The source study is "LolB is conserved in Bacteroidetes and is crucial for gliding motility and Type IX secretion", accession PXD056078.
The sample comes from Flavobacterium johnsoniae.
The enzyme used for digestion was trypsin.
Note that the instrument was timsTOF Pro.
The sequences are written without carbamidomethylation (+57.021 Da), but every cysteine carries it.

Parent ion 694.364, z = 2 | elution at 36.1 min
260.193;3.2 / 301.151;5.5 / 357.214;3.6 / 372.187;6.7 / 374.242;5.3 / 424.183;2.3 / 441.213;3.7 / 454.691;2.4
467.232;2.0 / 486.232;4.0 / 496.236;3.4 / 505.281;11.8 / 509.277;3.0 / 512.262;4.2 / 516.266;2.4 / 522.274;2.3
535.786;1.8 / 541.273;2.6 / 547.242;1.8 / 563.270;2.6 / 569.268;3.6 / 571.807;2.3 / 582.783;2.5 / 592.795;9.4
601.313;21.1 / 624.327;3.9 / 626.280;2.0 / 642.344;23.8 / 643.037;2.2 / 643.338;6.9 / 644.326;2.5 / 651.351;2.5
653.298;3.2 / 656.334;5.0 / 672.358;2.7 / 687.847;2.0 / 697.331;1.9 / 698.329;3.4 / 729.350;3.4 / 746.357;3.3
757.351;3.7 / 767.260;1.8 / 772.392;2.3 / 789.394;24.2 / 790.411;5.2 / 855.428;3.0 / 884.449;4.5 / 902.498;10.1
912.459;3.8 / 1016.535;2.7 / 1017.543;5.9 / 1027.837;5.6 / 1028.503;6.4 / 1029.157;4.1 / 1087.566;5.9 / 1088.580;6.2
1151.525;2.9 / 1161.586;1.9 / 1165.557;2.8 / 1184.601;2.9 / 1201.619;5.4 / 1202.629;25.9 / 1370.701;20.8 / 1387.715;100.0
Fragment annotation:
260.193 → y2
301.151 → b3
357.214 → y3-NH3
372.187 → b4
374.242 → y3
486.232 → b5
496.236 → int(HMNL)
505.281 → y4
512.262 → int(NLFH)
535.786 → y9-NH3²⁺
592.795 → y10-NH3²⁺
601.313 → y10²⁺
642.344 → y5
729.350 → b7-NH3
772.392 → y6-NH3
789.394 → y6
902.498 → y7
1016.535 → y8
1087.566 → y9
1184.601 → y10-NH3
1201.619 → y10
1387.715 → p
Putative peptide: SVNANLFHMNLK
Estimated confidence: 99%
Not ruled out: n/a
Formula: C61H98N18O17S | Bond coverage: 9 of 11 | Order taken from the database: S1-V2, L11-K12